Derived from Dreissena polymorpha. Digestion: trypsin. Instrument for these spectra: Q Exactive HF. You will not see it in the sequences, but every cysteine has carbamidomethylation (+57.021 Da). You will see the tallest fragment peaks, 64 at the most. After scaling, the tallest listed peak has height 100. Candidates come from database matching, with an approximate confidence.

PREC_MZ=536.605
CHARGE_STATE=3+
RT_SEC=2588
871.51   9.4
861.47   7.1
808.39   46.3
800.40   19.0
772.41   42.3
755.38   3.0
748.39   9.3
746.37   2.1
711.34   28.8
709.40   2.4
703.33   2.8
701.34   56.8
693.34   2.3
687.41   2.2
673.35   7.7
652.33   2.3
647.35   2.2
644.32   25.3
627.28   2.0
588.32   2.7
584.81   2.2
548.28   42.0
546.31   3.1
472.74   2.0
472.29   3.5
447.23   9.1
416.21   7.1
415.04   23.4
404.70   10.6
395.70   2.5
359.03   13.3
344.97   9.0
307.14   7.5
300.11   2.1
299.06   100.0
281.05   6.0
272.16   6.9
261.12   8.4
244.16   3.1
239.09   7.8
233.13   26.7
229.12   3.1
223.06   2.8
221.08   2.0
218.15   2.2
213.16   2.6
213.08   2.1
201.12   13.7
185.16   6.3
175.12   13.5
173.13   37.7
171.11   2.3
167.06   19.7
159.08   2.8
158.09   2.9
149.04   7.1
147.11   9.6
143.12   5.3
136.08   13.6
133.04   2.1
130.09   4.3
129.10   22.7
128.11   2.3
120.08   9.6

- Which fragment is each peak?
  m/z 175.12: y(1)
m/z 447.23: y(4)
m/z 548.28: y(5)
m/z 711.34: y(6)
m/z 808.39: y(7)
m/z 404.70: y(7)^2
m/z 416.21: b(3)
m/z 644.32: b(5)
m/z 701.34: b(6)
m/z 800.40: b(7)
m/z 158.09: y(1)-NH3
m/z 693.34: y(6)-H2O
m/z 395.70: y(7)-H2O^2
m/z 300.11: b(2)-NH3
m/z 673.35: a(6)
m/z 772.41: a(7)
m/z 133.04: imm. C(cam)
m/z 136.08: imm. Y

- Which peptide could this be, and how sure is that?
  RCVIDGVPYTGNTR (confidence 0.99)

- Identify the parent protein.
  Uncharacterized protein (DPMN_031324, A0A9D4RH80), residues 2186 to 2199.

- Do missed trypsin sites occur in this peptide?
  The peptide has 1, after R1.

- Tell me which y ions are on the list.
  y1, y4, y5, y6 and y7.

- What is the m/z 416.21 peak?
  m/z 416.21, ion b(3), the first 3 residues (RCV), charge 1+.